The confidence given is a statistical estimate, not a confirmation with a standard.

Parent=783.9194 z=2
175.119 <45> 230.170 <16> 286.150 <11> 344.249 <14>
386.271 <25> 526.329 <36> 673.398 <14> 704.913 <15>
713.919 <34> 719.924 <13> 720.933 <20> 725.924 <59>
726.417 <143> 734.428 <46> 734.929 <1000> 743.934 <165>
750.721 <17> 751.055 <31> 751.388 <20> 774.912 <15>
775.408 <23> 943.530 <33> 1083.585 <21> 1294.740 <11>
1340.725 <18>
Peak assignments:
mz,ion
175.119,y1 +R
673.398,y6
943.530,y9 +GNV
386.271,b1 +(tmt)-R
286.150,y2-17
1083.585,y11-98
526.329,b3-98
1294.740,b11-98
734.929,p-98(2+)
774.912,p-18(2+)
775.408,p-17(2+)
230.170,cleaved tag
Rank 1: (tmt)-RAS(ph)GNVASLVQR
P(correct): 0.90
Modifications: a TMT 6/10/11-plex tag on the N-terminus and phosphorylation on S3 | Molecular formula: C59[13C]4H113N21[15N]O22P | Intensity explained: 68% | Source protein: CD2-associated protein (cd2ap, F1R1N9) | Protein's organism: Danio rerio | Measured neutral mass: 1565.824 Da | Residues the ladder does not order: A2-S3, G4-V6, A7-Q11

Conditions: The sample is from Danio rerio. Liver lysis in 8 M urea, trypsin digestion, TMT labelling and pooling, high-pH reverse-phase fractionation into 6 fractions, IMAC phosphopeptide enrichment; nanoLC (EASY-nLC 1000) Q Exactive Plus DDA, HCD. Conditions of this sample: material: liver; extract: IMAC phosphopeptide enrichment; tmt mix: wild type and elovl6 knockout livers. Digest: trypsin. Note that the data were acquired on Q Exactive Plus with HCD fragmentation.